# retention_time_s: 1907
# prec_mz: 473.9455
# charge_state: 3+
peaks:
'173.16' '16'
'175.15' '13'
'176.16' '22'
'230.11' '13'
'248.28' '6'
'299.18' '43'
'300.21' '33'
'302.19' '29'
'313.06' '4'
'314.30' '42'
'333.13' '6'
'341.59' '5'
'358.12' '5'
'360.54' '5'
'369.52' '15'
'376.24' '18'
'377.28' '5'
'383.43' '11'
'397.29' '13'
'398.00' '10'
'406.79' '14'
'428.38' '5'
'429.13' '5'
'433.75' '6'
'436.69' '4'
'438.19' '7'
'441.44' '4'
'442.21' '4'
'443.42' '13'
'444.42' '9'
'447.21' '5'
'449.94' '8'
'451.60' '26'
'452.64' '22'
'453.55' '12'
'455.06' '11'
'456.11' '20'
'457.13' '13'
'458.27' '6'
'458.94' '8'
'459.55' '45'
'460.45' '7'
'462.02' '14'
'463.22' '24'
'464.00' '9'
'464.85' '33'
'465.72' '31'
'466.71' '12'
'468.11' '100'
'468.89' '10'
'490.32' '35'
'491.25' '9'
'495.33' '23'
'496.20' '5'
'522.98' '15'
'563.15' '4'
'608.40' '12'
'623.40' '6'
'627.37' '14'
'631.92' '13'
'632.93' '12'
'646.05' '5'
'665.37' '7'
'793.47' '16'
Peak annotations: 376.24 y1; 490.32 y2; 627.37 y3; 314.30 y3++; 406.79 y5++; 463.22 y6++; 495.33 b2; 248.28 b2++; 608.40 b3; 665.37 b4; 333.13 b4++; 793.47 b5; 397.29 b5++; 522.98 b7++; 468.11 parent-H2O+++; 377.28 y1 iso1; 491.25 y2 iso1; 496.20 b2 iso1
Peptide: (tmt)-QHLGQHNK(tmt), high, 99%
Modifications: a TMT 6/10/11-plex tag on the N-terminus and a TMT 6/10/11-plex tag on K8
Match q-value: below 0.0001
Protein's organism: Homo sapiens
Order taken from the database: Q1-H2

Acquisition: Sample organism: Homo sapiens. Cleaved with trypsin. Which instrument and fragmentation? Orbitrap Fusion and CID. Expect fragment mass errors of up to 0.5 m/z.